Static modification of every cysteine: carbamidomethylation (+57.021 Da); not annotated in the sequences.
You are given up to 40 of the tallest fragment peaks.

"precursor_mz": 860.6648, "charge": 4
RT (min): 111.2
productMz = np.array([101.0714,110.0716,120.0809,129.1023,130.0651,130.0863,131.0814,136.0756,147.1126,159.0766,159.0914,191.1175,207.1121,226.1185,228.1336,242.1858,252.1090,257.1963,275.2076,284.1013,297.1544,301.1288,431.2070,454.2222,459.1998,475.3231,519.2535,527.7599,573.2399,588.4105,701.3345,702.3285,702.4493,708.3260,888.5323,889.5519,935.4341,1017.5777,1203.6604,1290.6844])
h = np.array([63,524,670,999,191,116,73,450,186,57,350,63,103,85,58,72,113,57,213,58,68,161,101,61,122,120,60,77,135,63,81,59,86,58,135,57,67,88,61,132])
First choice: GTYHNKSFFTDDDKQDHLSWEWNLSIKK [high, 99%]
Mods: none
Elemental formula: C156H223N41O48
Monoisotopic mass: 3438.6269 Da
Backbone bonds with an ion: 14 of 27
Order not fixed by the main ion series: G1-T2, Y3-H4, S7-F8, F9-L18, S25-I26
Peak labels: 101.07 -> Q immonium; 110.07 -> H immonium; 120.08 -> F immonium; 129.10 -> y1-H2O; 130.09 -> y1-NH3; 131.08 -> a2; 136.08 -> Y immonium; 147.11 -> y1; 159.08 -> b2; 159.09 -> W immonium; 228.13 -> NL internal; 242.19 -> IK internal; 252.11 -> HN internal; 257.20 -> y2-H2O; 275.21 -> y2; 301.13 -> YH internal; 431.21 -> a4; 459.20 -> b4; 475.32 -> y4; 573.24 -> b5; 588.41 -> y5; 701.33 -> b6; 702.45 -> y6; 888.53 -> y7; 935.43 -> b8; 1017.58 -> y8; 1203.66 -> y9; 1290.68 -> y10

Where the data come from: Sample: Homo sapiens. Sample conditions: material: peripheral blood mononuclear cells; treatment: untreated control; extract: cytoplasmic proteins; method: LC-MS/MS, Q Exactive. The digestion used trypsin. Fragmented by HCD.